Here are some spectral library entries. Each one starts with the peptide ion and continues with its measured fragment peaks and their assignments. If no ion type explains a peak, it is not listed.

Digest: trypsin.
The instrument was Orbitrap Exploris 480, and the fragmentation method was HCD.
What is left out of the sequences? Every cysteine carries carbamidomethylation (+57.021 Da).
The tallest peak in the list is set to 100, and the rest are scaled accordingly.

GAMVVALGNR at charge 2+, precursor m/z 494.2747
104.053 59 immonium M
175.119 34 y1
260.106 44 b3
346.187 19 y3
459.268 21 y4
530.304 65 y5
629.373 100 y6
728.442 37 y7
Confidence in the match: 99%